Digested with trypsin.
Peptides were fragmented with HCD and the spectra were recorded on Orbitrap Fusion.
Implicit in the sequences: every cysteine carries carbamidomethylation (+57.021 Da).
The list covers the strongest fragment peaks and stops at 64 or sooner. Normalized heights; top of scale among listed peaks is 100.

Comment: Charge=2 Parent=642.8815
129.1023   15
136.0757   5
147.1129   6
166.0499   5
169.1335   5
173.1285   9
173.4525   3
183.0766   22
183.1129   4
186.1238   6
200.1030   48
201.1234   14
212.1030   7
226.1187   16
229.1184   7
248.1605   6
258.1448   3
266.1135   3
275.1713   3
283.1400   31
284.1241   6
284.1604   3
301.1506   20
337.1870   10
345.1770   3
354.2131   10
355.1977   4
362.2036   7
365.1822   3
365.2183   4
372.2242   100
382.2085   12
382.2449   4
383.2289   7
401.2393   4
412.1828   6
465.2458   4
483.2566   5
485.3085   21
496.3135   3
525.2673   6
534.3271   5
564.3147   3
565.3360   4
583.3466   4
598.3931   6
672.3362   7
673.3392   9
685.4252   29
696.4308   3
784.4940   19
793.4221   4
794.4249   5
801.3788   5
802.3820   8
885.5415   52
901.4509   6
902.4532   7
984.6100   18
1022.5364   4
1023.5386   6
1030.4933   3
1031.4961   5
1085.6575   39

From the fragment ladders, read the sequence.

The precursor is at m/z 642.8815, its charge is 2+, and its neutral mass is 1283.748 Da.

The y-ion series, read from the C-terminus, with a start of 19.018 (water plus a proton):
y1 147.1129: +128.0951 = K
y2 275.1713: +128.0584 = Q
y3 372.2242: +97.0529 = P
y4 485.3085: +113.0843 = L/I
y5 598.3931: +113.0846 = L/I
y6 685.4252: +87.0321 = S
y7 784.4940: +99.0688 = V
y8 885.5415: +101.0475 = T
y9 984.6100: +99.0685 = V
y10 1085.6575: +101.0475 = T
Gap between the last y ion and the whole peptide (MH+): 199.10 = a mass that would fit A + Q

b ladder (N-terminus first), start = proton (1.007):
b2 200.1030: +199.0957 = a mass that would fit A + Q
b3 301.1506: +101.0476 = T

That gives [199.0957]TVTVSLLPQK; these steps do not settle the rest. Read L as L or I.

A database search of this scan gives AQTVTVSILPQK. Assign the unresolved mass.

AQ accounts for the 199.0957 gap (calc. 199.096).
The peptide's calculated mass is 1283.745 Da.

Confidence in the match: 99%
Ion assignments:
y1 147.1129
y2 275.1713
y3 372.2242
y4 485.3085
y5 598.3931
y6 685.4252
y7 784.4940
y8 885.5415
y9 984.6100
y10 1085.6575
b2 200.1030
b3 301.1506
y1-H2O 129.1023
y2-NH3 258.1448
y3-H2O 354.2131
y3-NH3 355.1977
y10-H2O 2+ 534.3271
b2-NH3 183.0766
b3-H2O 283.1400
b3-NH3 284.1241
b4-H2O 382.2085
b5-H2O 483.2566
int(TV-CO) 173.1285
int(TV-H2O) 183.1129
int(TV) 201.1234
int(PQ) 226.1187
int(TVTV) 401.2393